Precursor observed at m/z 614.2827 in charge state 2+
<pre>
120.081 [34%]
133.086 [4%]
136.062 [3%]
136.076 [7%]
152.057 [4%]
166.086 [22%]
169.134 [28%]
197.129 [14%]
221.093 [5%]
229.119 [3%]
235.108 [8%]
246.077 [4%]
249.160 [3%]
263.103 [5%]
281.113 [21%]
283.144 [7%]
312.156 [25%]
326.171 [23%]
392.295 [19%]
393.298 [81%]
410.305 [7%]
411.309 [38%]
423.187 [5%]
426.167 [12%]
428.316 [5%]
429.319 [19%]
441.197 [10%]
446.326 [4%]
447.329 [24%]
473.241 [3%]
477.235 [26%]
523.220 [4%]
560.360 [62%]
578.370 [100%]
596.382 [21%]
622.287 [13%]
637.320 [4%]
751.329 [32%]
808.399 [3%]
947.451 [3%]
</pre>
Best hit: FYDPVEPVDF
Match confidence: high, 99%
Other contenders: none in contention
PTMs: none | Error: +1.1 ppm | Matched intensity: 35% | Cleavages seen: 6 of 9 | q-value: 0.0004 | Source protein: Dedicator of cytokinesis protein 8 (DOCK8, Q8NF50) | Position in protein: 55-64 | Measured neutral mass: 1226.551 Da
Identified fragments: imm F 120.081, b6 751.329, y4 477.235, int DPV 312.156, int PVE 326.171, y1 166.086, y2 281.113, b5 622.287, b3 426.167, int DPVE 441.197, imm Y 136.076, a2 283.144, y2-H2O 263.103, int PVEPVD 637.320, b4 523.220, b8 947.451

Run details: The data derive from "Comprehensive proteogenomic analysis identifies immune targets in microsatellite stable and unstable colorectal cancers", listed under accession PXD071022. Source organism: Homo sapiens. Sample details: material: primary tumor tissue (rectum); clinical group: rectum adenocarcinoma; extract: HLA class I peptides (W6/32 immunoprecipitation). Peptides analyzed as is, no protease digest. Measurements were performed with Orbitrap Ascend as the instrument.